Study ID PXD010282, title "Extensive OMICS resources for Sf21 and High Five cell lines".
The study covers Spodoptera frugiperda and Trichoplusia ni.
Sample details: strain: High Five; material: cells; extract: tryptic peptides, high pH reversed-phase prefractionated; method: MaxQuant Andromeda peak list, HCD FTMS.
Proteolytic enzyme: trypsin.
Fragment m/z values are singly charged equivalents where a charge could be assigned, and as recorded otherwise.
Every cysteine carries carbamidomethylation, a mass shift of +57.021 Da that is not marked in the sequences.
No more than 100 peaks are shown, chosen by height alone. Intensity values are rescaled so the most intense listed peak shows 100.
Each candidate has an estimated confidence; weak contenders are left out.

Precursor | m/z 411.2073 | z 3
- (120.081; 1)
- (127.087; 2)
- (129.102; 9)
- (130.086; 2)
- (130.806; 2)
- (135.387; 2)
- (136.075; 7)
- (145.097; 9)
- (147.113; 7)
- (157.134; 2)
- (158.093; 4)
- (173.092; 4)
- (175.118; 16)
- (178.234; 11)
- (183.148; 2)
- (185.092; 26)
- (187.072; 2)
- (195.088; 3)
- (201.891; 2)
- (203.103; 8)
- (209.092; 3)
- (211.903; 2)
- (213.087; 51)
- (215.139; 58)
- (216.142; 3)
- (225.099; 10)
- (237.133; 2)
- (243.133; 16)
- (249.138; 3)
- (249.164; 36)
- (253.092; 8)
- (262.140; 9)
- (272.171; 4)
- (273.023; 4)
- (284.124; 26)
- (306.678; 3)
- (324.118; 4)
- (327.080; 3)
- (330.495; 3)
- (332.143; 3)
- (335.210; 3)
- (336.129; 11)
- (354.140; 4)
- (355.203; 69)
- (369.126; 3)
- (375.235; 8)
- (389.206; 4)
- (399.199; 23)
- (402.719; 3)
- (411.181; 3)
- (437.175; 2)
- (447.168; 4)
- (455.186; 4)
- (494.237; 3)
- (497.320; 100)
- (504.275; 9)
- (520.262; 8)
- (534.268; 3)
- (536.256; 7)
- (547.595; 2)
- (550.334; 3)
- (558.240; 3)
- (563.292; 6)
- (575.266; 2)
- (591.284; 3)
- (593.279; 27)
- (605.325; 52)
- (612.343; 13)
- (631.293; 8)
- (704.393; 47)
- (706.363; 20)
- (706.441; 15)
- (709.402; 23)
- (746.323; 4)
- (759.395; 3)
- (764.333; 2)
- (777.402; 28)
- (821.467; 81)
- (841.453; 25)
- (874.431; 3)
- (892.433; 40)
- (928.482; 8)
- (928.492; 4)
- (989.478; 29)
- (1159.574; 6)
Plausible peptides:
1. LEPDALGHHDK [0.99]
Precursor mass error: +0.6 ppm | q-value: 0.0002 | Order not fixed by the main ion series: L1-E2
Fragment matches: 215.139 [a2], 892.433 [y8], 989.478 [y9], 777.402 [y7], 593.279 [y5], 284.124 [internal PDA], 399.199 [y3], 706.363 [y6], 243.133 [b2], 129.102 [y1-H2O], 262.140 [y2], 536.256 [y4], 147.113 [y1], 389.206 [y7(2+)], 216.142 [a2 M+1], 759.395 [y7-H2O], 591.284 [internal PDALGH], 332.143 [internal GHH], 575.266 [y5-H2O], 130.086 [y1-NH3]